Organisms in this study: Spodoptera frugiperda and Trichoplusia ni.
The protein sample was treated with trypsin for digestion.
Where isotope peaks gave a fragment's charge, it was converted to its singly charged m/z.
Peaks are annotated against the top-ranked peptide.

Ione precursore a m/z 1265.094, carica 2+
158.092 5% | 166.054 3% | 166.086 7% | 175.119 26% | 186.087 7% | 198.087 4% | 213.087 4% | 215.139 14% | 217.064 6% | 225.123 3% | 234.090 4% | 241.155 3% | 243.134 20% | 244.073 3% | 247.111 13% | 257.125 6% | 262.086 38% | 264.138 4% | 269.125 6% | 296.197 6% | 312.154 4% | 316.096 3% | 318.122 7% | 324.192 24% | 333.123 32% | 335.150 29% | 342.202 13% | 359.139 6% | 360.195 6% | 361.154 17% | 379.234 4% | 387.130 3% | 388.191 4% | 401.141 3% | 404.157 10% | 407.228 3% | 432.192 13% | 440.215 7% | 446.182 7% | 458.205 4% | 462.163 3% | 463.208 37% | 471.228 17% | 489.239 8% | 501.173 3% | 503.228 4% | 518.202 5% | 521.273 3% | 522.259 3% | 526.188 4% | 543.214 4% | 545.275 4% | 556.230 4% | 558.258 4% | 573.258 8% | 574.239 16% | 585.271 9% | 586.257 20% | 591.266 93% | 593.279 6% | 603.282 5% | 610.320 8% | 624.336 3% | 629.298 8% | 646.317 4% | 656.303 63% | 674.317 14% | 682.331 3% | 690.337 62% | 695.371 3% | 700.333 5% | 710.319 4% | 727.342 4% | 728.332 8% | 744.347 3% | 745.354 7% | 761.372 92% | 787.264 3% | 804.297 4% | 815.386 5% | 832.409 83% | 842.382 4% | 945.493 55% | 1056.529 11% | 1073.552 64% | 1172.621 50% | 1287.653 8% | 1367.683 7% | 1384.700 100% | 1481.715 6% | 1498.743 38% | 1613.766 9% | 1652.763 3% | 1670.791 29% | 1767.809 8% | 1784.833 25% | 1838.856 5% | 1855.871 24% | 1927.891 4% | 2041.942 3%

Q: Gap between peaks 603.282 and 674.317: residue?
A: Measured gap 71.035 versus residue mass 71.037: a match to alanine (A).

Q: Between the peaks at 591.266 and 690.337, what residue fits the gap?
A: Here the gap is 99.071, a match for valine (V) with its residue mass of 99.068.

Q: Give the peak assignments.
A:
158.092 y1-NH3
175.119 y1
186.087 int NA
213.087 int PD
215.139 a2
225.123 b2-H2O
234.090 int M(ox)N-CO
243.134 b2
247.111 int VM(ox)
257.125 int QQ
262.086 int M(ox)N
312.154 int PDV
318.122 y2-NH3
324.192 b3-H2O
333.123 int M(ox)NA
335.150 y2
342.202 b3
360.195 int LVM(ox)
361.154 int VM(ox)N
401.141 int NGDN
404.157 int M(ox)NAA
432.192 int VM(ox)NA
440.215 int PDVQ
446.182 y3-NH3
463.208 y3
471.228 b4-H2O
489.239 b4
573.258 y4-H2O
574.239 y4-NH3
585.271 b5-H2O
586.257 b5-NH3
591.266 y4
603.282 b5
610.320 b6-CH4SO
624.336 int PDVQLA
656.303 b6-H2O
674.317 b6
690.337 y5
727.342 b7-H2O
728.332 b7-NH3
744.347 y6-NH3
745.354 b7
761.372 y6
815.386 y7-NH3
832.409 y7
945.493 y8
1056.529 y9-NH3
1073.552 y9
1172.621 y10
1287.653 y11
1367.683 y12-NH3
1384.700 y12
1481.715 y13-NH3
1498.743 y13
1613.766 y14
1670.791 y15
1767.809 y16-NH3
1784.833 y16
1838.856 y17-NH3
1855.871 y17

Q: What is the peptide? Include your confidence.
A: ELVM(ox)NAANGDNPDVQLAAVQQC(cam)R - 0.99